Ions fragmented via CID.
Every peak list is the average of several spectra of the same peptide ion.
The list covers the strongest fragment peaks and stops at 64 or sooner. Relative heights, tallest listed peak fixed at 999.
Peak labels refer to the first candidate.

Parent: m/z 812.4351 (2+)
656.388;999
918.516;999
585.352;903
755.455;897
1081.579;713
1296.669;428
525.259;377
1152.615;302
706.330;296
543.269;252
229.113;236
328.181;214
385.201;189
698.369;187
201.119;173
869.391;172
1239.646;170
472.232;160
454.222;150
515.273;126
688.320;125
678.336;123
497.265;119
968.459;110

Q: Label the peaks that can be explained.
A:
- y5, 585.35
- y6, 656.39
- y7, 755.46
- y8, 918.52
- y9, 1081.58
- y10, 1152.62
- y11, 1239.65
- y12, 1296.67
- y13^2, 698.37
- b2, 229.11
- b3, 328.18
- b4, 385.20
- b5, 472.23
- b6, 543.27
- b7, 706.33
- b8, 869.39
- b9, 968.46
- b5-H2O, 454.22
- b6-H2O, 525.26
- b7-H2O, 688.32
- a2, 201.12
- a6, 515.27
- a7, 678.34

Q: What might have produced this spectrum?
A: DLVGSAYYVAPEVLK
Match probability: 99%
Runners-up: n/a

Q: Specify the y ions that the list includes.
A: y5, y6, y7, y8, y9, y10, y11, y12 and y13.